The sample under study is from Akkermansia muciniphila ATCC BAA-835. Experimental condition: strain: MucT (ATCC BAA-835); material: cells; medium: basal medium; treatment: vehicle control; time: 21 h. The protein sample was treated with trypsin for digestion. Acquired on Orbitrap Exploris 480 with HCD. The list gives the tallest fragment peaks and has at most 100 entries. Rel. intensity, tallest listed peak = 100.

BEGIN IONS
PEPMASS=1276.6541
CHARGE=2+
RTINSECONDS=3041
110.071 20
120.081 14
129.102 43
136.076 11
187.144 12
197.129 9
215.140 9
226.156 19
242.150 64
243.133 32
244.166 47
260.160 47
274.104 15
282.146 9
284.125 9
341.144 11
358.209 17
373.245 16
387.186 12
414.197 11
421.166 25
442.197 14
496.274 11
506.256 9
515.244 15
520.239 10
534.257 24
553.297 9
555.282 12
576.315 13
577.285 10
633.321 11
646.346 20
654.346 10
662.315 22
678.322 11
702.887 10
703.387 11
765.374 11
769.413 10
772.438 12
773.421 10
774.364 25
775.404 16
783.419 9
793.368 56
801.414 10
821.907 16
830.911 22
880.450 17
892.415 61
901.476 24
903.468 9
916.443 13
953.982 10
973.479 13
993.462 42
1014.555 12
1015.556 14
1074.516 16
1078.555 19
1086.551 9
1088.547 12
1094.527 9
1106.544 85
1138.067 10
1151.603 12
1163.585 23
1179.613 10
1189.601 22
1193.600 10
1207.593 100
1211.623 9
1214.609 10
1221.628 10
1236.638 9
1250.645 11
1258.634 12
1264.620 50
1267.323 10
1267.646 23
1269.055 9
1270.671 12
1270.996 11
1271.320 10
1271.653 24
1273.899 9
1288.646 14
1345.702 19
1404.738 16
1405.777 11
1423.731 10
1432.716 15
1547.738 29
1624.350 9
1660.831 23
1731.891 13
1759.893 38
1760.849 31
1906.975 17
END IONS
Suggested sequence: TGDRFTDVTLTGPADLVFTGDIQI
Match confidence: 99%
Modified residues: none; Molecular formula: C113H178N28O39; Precursor mass error: +5.1 ppm; Backbone bonds with an ion: 14 of 23; Protein's organism: Akkermansia muciniphila
Peak labels: 260.160: y2 | 373.245: y3 | 646.346: y6 | 1345.702: y13 | 274.104: b3 | 678.322: b6 | 892.415: b8 | 993.462: b9 | 1106.544: b10 | 1207.593: b11 | 1264.620: b12 | 1432.716: b14 | 1547.738: b15 | 774.364: b15(2+) | 1660.831: b16 | 830.911: b16(2+) | 1759.893: b17 | 880.450: b17(2+) | 1906.975: b18 | 953.982: b18(2+) | 242.150: y2-18 | 243.133: y2-17 | 775.404: y7-18 | 1270.671: y12-18 | 1271.653: y12-17 | 1088.547: b10-18 | 1189.601: b11-18 | 765.374: b15-18(2+) | 821.907: b16-18(2+) | 1138.067: b22-18(2+) | 1078.555: a10 | 1731.891: a17 | 1267.646: precursor-18(2+) | 187.144: internal TL-28 | 197.129: internal TL-18 | 215.140: internal TL | 284.125: internal PAD | 341.144: internal GPAD | 387.186: internal TGDI | 414.197: internal GDIQ | 496.274: internal PADLV | 120.081: immonium F